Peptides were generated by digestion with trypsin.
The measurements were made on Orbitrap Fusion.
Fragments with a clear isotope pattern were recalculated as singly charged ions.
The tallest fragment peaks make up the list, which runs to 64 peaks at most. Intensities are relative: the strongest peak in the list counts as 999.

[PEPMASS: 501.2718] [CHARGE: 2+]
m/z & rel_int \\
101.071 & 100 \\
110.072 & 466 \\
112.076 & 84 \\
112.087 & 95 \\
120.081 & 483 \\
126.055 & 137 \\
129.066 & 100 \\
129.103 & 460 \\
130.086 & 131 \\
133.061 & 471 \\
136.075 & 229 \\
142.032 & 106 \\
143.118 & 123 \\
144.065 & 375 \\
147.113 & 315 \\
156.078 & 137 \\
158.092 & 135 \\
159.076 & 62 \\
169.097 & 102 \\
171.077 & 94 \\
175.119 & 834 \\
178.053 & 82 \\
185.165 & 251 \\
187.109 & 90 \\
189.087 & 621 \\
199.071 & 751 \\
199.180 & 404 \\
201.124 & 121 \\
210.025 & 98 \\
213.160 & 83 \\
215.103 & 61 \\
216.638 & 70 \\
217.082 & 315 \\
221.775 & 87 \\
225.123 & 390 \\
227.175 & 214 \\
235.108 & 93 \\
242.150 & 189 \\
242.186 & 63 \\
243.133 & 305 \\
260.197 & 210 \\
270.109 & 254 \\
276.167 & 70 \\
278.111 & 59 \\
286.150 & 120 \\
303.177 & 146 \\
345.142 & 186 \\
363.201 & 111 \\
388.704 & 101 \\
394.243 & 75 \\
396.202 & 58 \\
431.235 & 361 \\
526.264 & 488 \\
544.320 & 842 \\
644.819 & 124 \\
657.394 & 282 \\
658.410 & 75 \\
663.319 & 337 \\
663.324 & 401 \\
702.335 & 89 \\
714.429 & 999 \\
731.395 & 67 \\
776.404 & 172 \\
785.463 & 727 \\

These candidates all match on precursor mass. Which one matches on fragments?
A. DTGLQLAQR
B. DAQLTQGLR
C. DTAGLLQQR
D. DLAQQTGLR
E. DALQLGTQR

Answer: C
Count of matched b and y ions: 4 for A, 1 for B, 9 for C, 1 for D and 2 for E.

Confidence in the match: 0.99
What each peak is: y6 = 714.429; y4 = 544.320; y1 = 175.119; b2-H2O = 199.071; y7 = 785.463; a2 = 189.087; LL-CO internal = 199.180; y3 = 431.235; b2 = 217.082; y5 = 657.394; b3-H2O = 270.109; LL internal = 227.175; LQ internal = 242.150; b4 = 345.142; y2 = 303.177; y1-NH3 = 158.092; y2-NH3 = 286.150; AG internal = 129.066; Imm-Q = 101.071; Imm-R-NH3 = 112.087